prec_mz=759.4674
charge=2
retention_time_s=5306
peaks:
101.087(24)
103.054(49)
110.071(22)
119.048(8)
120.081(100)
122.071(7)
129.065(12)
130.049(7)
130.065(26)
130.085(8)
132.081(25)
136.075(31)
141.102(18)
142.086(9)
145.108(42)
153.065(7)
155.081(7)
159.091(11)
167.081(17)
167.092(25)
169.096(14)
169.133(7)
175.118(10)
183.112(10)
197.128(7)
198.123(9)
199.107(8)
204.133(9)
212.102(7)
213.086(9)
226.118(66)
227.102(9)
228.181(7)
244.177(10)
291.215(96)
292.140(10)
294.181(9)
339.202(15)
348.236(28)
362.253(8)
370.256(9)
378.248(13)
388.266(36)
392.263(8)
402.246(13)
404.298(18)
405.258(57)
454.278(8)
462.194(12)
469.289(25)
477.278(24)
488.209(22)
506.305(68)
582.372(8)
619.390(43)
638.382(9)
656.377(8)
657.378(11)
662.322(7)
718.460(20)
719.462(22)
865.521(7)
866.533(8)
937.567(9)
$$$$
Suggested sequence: (itraq4)-VPQIAFVITGGK(itraq4)
Probability correct: 0.99
Modified residues: an iTRAQ 4-plex tag on the N-terminus and an iTRAQ 4-plex tag on K12; Precursor mass error: -1.2 ppm; Bond coverage: 10 of 11; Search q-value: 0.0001; Protein match: Collagen alpha-3(VI) chain (COL6A3, P12111); Protein's organism: Homo sapiens
Peak labels:
120.081 imm. F
145.108 cleaved tag
244.177 b1
291.215 y1
339.202 internal-PQI
348.236 y2
405.258 y3
469.289 b3
506.305 y4
582.372 b4
619.390 y5
656.377 internal-PQIAFV
718.460 y6
865.521 y7

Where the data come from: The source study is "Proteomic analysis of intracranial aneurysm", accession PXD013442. Sampled organism(s): Homo sapiens. Recorded for this sample: material: brain vessel tissue; groups in itraq mix: control and three intracranial aneurysm subgroups (pooled). The digest was prepared with trypsin. Fragmentation was carried out by HCD, with LTQ Orbitrap as the instrument.